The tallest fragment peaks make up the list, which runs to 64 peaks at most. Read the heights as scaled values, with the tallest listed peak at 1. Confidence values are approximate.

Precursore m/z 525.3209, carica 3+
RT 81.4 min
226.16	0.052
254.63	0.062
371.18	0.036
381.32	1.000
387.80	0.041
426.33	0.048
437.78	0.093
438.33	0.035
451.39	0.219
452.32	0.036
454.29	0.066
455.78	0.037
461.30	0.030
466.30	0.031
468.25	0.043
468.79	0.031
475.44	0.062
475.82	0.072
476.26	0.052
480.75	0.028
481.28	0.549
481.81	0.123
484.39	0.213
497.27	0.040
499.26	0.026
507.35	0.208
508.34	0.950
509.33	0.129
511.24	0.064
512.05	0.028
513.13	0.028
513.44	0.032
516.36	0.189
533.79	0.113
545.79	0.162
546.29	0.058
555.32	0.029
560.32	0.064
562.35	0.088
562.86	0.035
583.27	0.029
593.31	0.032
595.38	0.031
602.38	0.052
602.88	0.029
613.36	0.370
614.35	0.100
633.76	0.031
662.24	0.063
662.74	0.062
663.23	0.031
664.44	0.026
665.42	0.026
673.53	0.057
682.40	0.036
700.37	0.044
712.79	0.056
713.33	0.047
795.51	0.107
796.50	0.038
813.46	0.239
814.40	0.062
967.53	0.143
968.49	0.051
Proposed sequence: VSALLESLPGVGK(tmtpro)
Conf.: confident, 99%
Monoisotopic mass: 1572.9411 Da; Precursor mass error: -0.2 ppm; Share of listed intensity explained: 71%; Cleavages seen: 9 of 12; Residues whose order the peaks leave open: V1-L4
Fragment matches:
* 451.39 = y1
* 508.34 = y2
* 381.32 = y5++
* 437.78 = y6++
* 481.28 = y7++
* 545.79 = y8++
* 602.38 = y9++
* 371.18 = b4
* 613.36 = b6
* 700.37 = b7
* 813.46 = b8
* 455.78 = b9++
* 967.53 = b10
* 533.79 = b11++
* 562.35 = b12++
* 466.30 = b5-H2O
* 595.38 = b6-H2O
* 682.40 = b7-H2O
* 795.51 = b8-H2O
* 484.39 = b5 or b10++
* 452.32 = y1 isotope
* 509.33 = y2 isotope
* 614.35 = b6 isotope
* 796.50 = b8-H2O isotope
* 814.40 = b8 isotope
* 968.49 = b10 isotope

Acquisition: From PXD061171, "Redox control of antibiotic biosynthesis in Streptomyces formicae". Taxonomy: Streptomyces formicae. The sample: material: whole-cell biomass; medium: SFM agar; time: 5 days growth. Peptides were generated by digestion with trypsin. Spectra from Orbitrap Eclipse, fragmentation method CID. Fragment m/z values are accurate only to about 0.5.